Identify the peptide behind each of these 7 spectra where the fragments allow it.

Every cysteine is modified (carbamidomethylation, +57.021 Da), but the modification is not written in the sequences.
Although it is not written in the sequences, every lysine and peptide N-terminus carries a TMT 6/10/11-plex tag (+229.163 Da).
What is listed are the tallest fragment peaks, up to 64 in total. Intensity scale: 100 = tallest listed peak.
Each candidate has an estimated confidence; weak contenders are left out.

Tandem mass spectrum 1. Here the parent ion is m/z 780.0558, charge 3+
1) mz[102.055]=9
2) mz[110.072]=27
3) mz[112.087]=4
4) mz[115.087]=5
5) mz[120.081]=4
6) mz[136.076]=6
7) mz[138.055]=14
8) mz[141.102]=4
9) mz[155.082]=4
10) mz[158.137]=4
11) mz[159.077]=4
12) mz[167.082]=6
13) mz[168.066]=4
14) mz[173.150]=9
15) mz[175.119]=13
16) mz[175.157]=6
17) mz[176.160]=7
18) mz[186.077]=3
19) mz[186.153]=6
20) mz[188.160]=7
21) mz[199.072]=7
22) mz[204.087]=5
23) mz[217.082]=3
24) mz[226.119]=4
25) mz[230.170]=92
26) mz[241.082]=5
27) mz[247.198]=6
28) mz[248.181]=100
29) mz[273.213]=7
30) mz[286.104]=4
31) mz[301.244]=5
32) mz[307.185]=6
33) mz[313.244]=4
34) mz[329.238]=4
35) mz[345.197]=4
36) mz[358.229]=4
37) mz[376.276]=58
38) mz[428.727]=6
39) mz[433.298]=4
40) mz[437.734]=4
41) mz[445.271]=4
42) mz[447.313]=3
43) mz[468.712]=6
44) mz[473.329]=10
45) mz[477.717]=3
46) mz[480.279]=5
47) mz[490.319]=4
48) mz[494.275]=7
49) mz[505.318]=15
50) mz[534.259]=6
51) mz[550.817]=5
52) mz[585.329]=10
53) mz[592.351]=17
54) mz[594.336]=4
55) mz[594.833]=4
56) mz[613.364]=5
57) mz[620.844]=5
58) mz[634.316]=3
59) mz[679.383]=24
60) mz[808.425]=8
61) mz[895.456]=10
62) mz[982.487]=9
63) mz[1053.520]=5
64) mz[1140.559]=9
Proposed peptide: RTGS(+79.97)SSSILSASSESSEK (0.60); else RTGSSSS(+79.97)ILSASSESSEK (0.15); else RTGSSS(+79.97)SILSASSESSEK (0.10); else RT(+79.97)GSSSSILSASSESSEK (0.10)
Source protein: Adenomatous polyposis coli protein (APC, P25054)
Peak annotations under the best match: y1 at 376.28, y2 at 505.32, y3 at 592.35, y4 at 679.38, y5 at 808.43, y6 at 895.46, y7 at 982.49, y8 at 1053.52, y9 at 1140.56, b4-H3PO4 at 613.36, b4-H3PO4^2 at 307.19, b7-H3PO4^2 at 437.73, b7-H2O^2 at 477.72, b8-H3PO4^2 at 494.28, b8-H2O^2 at 534.26, b9-H3PO4^2 at 550.82, b10-H3PO4^2 at 594.34, b10-H2O^2 at 634.32, imm E at 102.06, imm R-NH3 at 112.09, intact tag at 230.17, b10-H3PO4^2+i at 594.83

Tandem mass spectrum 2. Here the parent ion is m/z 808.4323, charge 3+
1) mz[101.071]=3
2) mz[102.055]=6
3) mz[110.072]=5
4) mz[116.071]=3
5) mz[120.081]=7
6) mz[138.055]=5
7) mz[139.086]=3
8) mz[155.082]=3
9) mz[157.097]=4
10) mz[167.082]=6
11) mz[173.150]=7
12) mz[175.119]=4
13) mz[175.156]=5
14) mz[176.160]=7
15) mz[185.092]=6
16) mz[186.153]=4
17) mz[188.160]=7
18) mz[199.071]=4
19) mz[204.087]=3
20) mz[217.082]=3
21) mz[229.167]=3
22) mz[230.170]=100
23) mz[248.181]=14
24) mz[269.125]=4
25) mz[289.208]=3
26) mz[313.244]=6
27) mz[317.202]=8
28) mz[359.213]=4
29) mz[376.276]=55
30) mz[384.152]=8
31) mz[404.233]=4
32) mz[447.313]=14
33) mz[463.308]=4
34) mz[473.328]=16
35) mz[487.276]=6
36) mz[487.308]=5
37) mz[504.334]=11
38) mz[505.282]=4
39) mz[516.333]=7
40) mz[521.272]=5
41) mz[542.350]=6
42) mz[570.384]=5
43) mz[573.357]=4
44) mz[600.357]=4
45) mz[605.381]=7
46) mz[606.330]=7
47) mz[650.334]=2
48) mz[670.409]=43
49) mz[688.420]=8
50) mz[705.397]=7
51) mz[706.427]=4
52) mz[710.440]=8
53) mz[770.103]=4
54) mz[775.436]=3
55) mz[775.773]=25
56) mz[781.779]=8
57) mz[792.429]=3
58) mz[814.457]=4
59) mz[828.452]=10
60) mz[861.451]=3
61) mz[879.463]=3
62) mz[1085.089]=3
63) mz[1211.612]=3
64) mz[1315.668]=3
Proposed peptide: SSTTVSSFANSKPGS(+79.97)AK (0.98)
Modifications: phosphorylation on S15; Monoisotopic mass: 2422.2714 Da; Error: +1.5 ppm; Explained intensity: 58%; Source protein: Cullin-4B (CUL4B, Q13620); Order not fixed by the main ion series: F8-N10, S11-K12, P13-S15
Peak annotations: y1 at 376.28, y2 at 447.31, b1 at 317.20, b2 at 404.23, b3 at 505.28, b4 at 606.33, b5 at 705.40, b6 at 792.43, b7 at 879.46, b10 at 1211.61, b12^2 at 828.45, y3-H3PO4 at 516.33, y4-H3PO4 at 573.36, y5-H3PO4 at 670.41, b3-H2O at 487.28, b7-H2O at 861.45, a1 at 289.21, parent-H3PO4^3 at 775.77, internal-SKP at 542.35, imm F at 120.08, intact tag at 230.17

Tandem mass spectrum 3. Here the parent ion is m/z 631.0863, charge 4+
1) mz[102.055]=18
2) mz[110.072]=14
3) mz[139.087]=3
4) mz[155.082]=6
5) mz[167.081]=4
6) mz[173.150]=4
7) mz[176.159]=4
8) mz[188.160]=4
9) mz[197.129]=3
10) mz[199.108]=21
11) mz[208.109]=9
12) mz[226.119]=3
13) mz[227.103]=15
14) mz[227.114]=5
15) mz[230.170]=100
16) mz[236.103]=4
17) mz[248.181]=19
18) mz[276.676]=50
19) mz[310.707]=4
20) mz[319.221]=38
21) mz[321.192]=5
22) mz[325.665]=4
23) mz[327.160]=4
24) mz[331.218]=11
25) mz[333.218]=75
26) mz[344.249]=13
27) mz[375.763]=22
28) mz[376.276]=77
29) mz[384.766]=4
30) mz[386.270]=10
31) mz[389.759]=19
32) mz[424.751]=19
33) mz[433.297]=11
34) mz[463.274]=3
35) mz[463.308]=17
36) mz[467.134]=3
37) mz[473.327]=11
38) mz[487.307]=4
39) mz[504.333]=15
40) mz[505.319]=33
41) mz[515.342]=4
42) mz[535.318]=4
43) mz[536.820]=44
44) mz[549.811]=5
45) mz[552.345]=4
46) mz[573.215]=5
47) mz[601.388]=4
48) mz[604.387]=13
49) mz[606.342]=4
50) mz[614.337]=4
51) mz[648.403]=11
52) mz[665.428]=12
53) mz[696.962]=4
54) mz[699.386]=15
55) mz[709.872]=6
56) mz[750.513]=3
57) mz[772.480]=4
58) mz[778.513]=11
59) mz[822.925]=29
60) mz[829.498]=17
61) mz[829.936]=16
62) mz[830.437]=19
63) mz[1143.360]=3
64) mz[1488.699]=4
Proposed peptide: RPS(+79.97)ILPEGSSDSRGPAVEK with an M+1 precursor (0.99)
Modifications: phosphorylation on S3; Monoisotopic mass: 2519.3151 Da; Explained intensity: 63%; Source protein: Rho guanine nucleotide exchange factor 5 (ARHGEF5, Q12774); Order not fixed by the main ion series: P2-S3, P6-E7, G8-D11, S12-R13, P15-A16
Peak annotations: y1 at 376.28, y2 at 505.32, y3 at 604.39, y5 at 772.48, y6 at 829.50, y8^2 at 536.82, y12^2 at 709.87, y14^2 at 822.93, b1 at 386.27, b3^2 at 325.67, y2-H2O at 487.31, b3-H3PO4 at 552.35, b3-H3PO4^2 at 276.68, b4-H3PO4 at 665.43, b4-H3PO4^2 at 333.22, b5-H3PO4 at 778.51, b5-H3PO4^2 at 389.76, parent-H3PO4^4 at 606.34, internal-GP at 155.08, internal-PE-CO at 199.11, internal-GPA at 226.12, internal-PE at 227.10, internal-PEGSSD at 573.22, imm E at 102.06, intact tag at 230.17

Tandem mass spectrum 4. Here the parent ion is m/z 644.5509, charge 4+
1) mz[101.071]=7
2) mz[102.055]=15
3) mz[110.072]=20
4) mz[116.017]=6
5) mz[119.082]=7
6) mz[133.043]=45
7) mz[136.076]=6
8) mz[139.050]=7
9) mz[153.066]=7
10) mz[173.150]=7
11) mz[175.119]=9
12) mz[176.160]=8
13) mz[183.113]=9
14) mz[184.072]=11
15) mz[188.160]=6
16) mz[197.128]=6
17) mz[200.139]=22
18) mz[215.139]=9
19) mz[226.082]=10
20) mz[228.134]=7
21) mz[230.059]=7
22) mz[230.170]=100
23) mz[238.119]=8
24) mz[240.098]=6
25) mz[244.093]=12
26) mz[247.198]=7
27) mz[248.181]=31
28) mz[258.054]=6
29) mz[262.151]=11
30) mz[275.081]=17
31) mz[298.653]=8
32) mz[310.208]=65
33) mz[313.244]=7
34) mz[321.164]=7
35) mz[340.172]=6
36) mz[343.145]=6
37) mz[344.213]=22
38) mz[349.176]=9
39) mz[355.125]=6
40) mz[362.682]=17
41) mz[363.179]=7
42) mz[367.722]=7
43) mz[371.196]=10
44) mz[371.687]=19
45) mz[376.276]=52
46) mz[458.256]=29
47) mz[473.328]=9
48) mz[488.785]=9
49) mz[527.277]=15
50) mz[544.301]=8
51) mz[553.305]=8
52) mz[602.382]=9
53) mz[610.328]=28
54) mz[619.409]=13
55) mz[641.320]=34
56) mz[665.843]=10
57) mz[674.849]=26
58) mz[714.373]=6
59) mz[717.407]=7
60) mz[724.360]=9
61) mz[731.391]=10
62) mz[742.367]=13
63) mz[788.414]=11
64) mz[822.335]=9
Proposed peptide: NNS(+79.97)NTCNIENELEDSRK (0.98)
Modifications: phosphorylation on S3; Monoisotopic mass: 2574.1787 Da; Error: -1.6 ppm; Explained intensity: 65%; Source protein: ATPase family AAA domain-containing protein 2 (ATAD2, Q6PL18); Order not fixed by the main ion series: S3-C6, L12-E13, S15-R16
Peak annotations: y1 at 376.28, y3 at 619.41, y3^2 at 310.21, y4^2 at 367.72, y6^2 at 488.79, y7^2 at 553.31, y8^2 at 610.33, y9^2 at 674.85, y10^2 at 731.39, y11^2 at 788.41, b1 at 344.21, b2 at 458.26, y3-NH3 at 602.38, y4-NH3 at 717.41, y7-H2O^2 at 544.30, y9-H2O^2 at 665.84, b3-H3PO4 at 527.28, b4-H3PO4 at 641.32, b5-H3PO4 at 742.37, b5-H2O at 822.34, internal-NI-CO at 200.14, internal-EN-H2O at 226.08, internal-NI at 228.13, internal-EN at 244.09, internal-CN at 275.08, imm E at 102.06, imm C(cam) at 133.04, intact tag at 230.17

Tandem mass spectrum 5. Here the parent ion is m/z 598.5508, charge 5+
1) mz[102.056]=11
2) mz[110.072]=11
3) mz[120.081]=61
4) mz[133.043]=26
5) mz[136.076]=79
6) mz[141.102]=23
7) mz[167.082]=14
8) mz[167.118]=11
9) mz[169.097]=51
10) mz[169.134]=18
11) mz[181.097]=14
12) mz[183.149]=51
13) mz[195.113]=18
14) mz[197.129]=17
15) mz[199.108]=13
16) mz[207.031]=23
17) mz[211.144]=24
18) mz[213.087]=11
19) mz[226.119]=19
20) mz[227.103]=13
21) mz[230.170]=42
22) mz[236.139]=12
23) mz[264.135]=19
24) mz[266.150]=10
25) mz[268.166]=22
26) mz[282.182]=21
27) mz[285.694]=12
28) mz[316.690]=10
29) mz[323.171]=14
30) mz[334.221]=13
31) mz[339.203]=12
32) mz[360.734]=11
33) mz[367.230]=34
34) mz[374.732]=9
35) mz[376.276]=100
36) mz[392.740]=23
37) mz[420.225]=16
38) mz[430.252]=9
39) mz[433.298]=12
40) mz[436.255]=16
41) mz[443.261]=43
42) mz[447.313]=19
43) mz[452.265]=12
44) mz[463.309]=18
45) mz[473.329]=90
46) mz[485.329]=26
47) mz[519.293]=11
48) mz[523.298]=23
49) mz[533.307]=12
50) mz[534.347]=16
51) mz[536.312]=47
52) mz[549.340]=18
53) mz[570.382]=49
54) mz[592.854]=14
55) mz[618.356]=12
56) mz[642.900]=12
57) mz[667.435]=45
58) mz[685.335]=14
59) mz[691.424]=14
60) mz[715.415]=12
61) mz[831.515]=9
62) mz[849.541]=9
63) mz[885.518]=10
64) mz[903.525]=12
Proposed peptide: HPPALGTPALLPLPPPQLLS(+79.97)PPPK with an M+2 precursor (0.98)
Modifications: phosphorylation on S20; Monoisotopic mass: 2985.7226 Da; Explained intensity: 49%; Source protein: Protein capicua homolog (CIC, Q96RK0); Order not fixed by the main ion series: P2-A4, L5-T7, P8-A9, L11-S20
Peak annotations: y1 at 376.28, y2 at 473.33, y3 at 570.38, y3^2 at 285.69, y4 at 667.44, y4^2 at 334.22, b1 at 367.23, b4^2 at 316.69, b7 at 903.53, b7^2 at 452.27, b9^2 at 536.31, b10^2 at 592.85, y6-H3PO4 at 849.54, y10-H3PO4^2 at 642.90, y11-H3PO4^2 at 691.42, b6-H2O^2 at 392.74, b7-H2O at 885.52, b7-H2O^2 at 443.26, internal-PPA at 266.15, internal-PAL at 282.18, internal-PPQ at 323.17, internal-PQL at 339.20, internal-PPPQ at 420.23, internal-PPQL at 436.26, internal-PPPQL at 533.31, internal-PPQLL at 549.34, imm H at 110.07, intact tag at 230.17

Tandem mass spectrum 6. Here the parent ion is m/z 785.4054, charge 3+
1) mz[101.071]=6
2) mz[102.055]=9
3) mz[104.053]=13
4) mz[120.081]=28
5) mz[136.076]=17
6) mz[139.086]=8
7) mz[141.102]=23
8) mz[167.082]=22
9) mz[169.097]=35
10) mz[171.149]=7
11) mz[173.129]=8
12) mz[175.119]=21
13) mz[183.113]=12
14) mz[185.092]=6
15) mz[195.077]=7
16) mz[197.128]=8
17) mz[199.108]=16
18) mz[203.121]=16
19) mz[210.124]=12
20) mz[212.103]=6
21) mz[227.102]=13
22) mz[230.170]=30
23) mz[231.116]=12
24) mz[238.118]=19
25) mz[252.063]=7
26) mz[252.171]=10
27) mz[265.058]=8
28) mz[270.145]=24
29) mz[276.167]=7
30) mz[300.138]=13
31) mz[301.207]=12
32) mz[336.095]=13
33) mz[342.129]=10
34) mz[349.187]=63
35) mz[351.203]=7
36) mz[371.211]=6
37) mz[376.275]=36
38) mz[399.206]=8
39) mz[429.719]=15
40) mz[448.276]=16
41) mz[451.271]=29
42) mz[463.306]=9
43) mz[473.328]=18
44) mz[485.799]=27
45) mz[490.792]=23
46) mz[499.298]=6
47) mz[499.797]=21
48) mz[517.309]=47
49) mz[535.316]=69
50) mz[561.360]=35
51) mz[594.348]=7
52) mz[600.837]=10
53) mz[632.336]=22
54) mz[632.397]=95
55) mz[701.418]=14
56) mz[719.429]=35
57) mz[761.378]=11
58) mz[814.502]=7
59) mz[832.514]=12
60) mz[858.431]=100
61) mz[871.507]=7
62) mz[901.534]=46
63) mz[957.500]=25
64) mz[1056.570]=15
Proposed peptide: AFLASLS(+79.97)PAMVVPEDQLTR (0.99)
Modifications: phosphorylation on S7; Monoisotopic mass: 2353.1956 Da; Error: -0.5 ppm; Explained intensity: 62%; Source protein: DNA replication factor Cdt1 (CDT1, Q9H211); Order not fixed by the main ion series: S7-M10, Q16-L17
Peak annotations: y1 at 175.12, y2 at 276.17, y4 at 517.31, y5 at 632.34, y6 at 761.38, y7 at 858.43, y7^2 at 429.72, y8 at 957.50, y9 at 1056.57, b1 at 301.21, b2 at 448.28, b3 at 561.36, b4 at 632.40, b5 at 719.43, b6 at 832.51, y4-H2O at 499.30, b5-H2O at 701.42, b6-H2O at 814.50, b7-H3PO4 at 901.53, internal-PA-CO at 141.10, internal-PA at 169.10, internal-VP at 197.13, internal-PE-CO at 199.11, internal-MV-CO at 203.12, internal-PE at 227.10, internal-MV at 231.12, internal-S(+79.97)P at 265.06, internal-PAM at 300.14, internal-S(+79.97)PA at 336.10, internal-PED at 342.13, internal-PAMV at 399.21, imm Q at 101.07, imm E at 102.06, imm M at 104.05, imm F at 120.08, intact tag at 230.17

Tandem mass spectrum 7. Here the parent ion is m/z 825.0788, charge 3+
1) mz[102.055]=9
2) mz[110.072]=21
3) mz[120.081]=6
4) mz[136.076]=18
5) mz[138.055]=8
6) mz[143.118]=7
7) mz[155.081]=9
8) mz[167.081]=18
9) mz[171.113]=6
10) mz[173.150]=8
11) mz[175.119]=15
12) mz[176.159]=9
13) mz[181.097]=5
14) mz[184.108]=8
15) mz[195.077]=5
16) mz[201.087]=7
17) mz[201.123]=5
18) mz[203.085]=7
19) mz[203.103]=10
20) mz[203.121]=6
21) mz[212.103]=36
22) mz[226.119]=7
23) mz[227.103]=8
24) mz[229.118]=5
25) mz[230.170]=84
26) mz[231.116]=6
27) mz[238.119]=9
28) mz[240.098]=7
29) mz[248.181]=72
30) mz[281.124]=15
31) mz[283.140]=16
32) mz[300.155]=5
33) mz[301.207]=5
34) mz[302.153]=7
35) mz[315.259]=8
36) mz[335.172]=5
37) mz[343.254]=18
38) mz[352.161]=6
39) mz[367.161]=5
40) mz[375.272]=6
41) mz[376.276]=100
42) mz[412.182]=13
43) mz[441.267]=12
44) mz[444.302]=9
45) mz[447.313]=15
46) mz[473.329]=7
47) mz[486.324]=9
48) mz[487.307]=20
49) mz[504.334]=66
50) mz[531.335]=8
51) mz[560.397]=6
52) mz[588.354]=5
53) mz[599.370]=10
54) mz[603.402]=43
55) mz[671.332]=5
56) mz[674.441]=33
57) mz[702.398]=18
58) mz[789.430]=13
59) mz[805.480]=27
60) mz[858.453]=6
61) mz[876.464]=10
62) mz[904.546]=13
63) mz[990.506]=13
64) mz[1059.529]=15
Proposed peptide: not identified

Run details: Sample species: Homo sapiens. Measured on Q Exactive.